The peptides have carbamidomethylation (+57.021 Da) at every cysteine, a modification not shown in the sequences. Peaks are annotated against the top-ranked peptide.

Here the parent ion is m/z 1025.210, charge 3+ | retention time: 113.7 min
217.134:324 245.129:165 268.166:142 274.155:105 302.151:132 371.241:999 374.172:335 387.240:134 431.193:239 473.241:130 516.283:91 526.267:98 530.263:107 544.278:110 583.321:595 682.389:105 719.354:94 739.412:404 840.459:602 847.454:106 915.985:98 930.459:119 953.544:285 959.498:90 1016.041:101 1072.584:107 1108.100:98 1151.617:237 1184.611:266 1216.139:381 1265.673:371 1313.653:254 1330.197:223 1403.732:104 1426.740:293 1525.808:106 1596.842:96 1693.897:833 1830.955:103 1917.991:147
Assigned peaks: y3 +PVR (371.241); y5 +PD (583.321); y6 +V (682.389); y7 +G (739.412); y8 +T (840.459); y9 +I (953.544); y11 +CA (1184.611); y12 +E (1313.653); y13 +L (1426.740); y14 +V (1525.808); y15 +A (1596.842); y16 +P (1693.897); y16(2+) (847.454); y17 +H (1830.955); y17(2+) (915.985); y18 +S (1917.991); y18(2+) (959.498); y19(2+) +I (1016.041); y20(2+) +L (1072.584); y21(2+) +A (1108.100); y22(2+) +S (1151.617); y23(2+) +E (1216.139); y24(2+) +V (1265.673); y25(2+) +E (1330.197); y26(2+) +F (1403.732); b3 +IGP (268.166); b5 +FE (544.278); b9 (930.459); b5-H2O (526.267); a5 (516.283); int(PF-CO) (217.134); int(PF) (245.129); int(GPF) (302.151); int(PFE) (374.172); int(GPFE) (431.193); int(PFEV) (473.241)
Top candidate: IGPFEVESALISHPAVLECAITGVPDPVR (99%)
PTMs: only the fixed ones; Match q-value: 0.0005; Observed mass: 3072.608 Da

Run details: The sample was taken from Methanococcus maripaludis. Sample details: strain: JJ (DSM 2067); genome: CP026606; material: cells; medium: McSe medium. enzyme=trypsin. Fragment spectra were generated by HCD and measured on Q Exactive.